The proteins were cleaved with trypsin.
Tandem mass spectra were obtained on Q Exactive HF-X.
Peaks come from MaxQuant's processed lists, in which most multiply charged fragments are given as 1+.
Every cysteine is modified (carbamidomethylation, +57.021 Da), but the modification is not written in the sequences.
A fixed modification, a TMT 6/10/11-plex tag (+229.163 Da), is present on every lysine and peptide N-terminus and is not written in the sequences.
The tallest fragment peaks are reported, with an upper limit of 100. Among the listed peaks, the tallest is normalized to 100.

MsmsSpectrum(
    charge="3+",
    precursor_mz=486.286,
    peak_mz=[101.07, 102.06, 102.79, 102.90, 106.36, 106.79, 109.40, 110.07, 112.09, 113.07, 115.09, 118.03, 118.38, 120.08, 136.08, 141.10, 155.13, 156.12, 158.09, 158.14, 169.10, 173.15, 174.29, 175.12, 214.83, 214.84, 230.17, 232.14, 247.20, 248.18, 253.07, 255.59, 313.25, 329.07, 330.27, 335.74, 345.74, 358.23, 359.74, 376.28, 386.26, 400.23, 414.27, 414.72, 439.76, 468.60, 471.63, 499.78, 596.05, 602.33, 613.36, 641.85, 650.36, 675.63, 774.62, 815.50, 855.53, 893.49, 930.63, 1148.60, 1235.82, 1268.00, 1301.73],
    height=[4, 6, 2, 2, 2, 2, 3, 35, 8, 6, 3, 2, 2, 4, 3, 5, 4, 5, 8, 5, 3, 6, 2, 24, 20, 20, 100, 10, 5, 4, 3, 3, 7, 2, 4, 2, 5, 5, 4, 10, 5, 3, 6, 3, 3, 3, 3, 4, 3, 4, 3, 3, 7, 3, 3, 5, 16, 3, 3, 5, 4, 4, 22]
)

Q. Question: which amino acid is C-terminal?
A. Residue: arginine (R).

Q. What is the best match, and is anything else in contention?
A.
  KMHLQEGR (90%)

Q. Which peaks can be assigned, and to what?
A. 101.07 imm(Q), 102.06 imm(E), 110.07 imm(H), 112.09 imm(R-17), 158.09 y1-17, 175.12 y1, 230.17 whole tag, 232.14 y2, 359.74 b2(2+), 602.33 y5, 613.36 b6(2+), 855.53 b3